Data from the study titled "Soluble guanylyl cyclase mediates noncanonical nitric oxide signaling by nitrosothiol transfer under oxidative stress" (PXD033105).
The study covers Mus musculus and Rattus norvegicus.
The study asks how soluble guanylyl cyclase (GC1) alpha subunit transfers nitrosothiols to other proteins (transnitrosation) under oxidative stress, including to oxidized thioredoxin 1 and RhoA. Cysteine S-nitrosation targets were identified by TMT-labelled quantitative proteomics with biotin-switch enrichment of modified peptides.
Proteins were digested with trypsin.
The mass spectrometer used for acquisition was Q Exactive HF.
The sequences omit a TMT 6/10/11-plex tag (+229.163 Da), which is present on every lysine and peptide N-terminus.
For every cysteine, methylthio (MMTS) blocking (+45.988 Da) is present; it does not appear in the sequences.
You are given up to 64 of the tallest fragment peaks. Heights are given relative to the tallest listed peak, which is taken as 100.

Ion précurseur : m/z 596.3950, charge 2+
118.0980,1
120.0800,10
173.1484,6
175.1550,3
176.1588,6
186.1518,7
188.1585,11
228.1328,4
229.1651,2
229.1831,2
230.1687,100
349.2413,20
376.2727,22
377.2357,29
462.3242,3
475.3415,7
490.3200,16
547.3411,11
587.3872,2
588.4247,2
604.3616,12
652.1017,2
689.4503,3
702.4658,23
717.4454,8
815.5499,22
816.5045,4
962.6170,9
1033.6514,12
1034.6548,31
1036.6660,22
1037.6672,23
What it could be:
- FLGGLVK: very high
Modified residues: only the fixed ones | Chemical formula: C52[13C]8H100N10[15N]2O12 | Error: -3.2 ppm | Explained intensity: 68% | Cleavages seen: 6 of 6 | Residues whose order the peaks leave open: none
Assigned peaks: {"120.0800": "imm F", "228.1328": "int LGG", "230.1687": "cleaved tag", "349.2413": "a1+", "376.2727": "y1+", "377.2357": "b1+", "462.3242": "a2+", "475.3415": "y2+", "490.3200": "b2+", "547.3411": "b3+", "587.3872": "precursor-H2O++", "588.4247": "y3+", "604.3616": "b4+", "689.4503": "a5+", "702.4658": "y5+", "717.4454": "b5+", "815.5499": "y6+"}